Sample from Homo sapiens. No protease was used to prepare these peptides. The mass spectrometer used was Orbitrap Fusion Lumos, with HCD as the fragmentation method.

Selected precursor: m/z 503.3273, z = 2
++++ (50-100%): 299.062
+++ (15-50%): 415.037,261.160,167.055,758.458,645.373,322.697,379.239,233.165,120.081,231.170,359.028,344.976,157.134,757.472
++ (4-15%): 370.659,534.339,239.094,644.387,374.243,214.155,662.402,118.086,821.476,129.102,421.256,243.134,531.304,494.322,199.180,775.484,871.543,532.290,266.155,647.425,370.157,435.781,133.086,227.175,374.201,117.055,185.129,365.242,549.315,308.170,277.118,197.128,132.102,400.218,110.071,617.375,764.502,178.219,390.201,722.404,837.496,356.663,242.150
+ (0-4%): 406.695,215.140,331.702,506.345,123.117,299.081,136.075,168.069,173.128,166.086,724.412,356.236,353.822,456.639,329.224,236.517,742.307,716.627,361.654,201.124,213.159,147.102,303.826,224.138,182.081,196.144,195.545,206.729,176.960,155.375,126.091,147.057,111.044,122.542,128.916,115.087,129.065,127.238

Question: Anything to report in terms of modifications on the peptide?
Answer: No, there is none to report.

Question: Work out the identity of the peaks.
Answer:
110.071  Imm-H
118.086  y1+
213.159  y2-H2O+
214.155  a2+
224.138  b2-H2O+
231.170  y2+
242.150  b2+
266.155  b5-H2O++
308.170  internal LGH
322.697  b6-H2O++
331.702  b6++
379.239  b7-H2O++
421.256  internal LLGH
435.781  b8-H2O++
494.322  p-H2O++
531.304  b5-H2O+
532.290  b5-NH3+
549.315  b5+
644.387  b6-H2O+
645.373  b6-NH3+
662.402  b6+
757.472  b7-H2O+
758.458  b7-NH3+
764.502  y7+
775.484  b7+
871.543  b8-NH3+

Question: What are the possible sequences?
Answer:
#1 QLLGHLLLV | very high, 99%

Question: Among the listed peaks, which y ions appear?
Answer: y1, y2 and y7.

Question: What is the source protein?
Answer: Adenosine 5'-monophosphoramidase HINT2 (HINT2, Q9BX68), residues 109 to 117.

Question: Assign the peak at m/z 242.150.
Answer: Assignment for m/z 242.150: b2+, i.e. the first 2 residues (QL), charge 1+.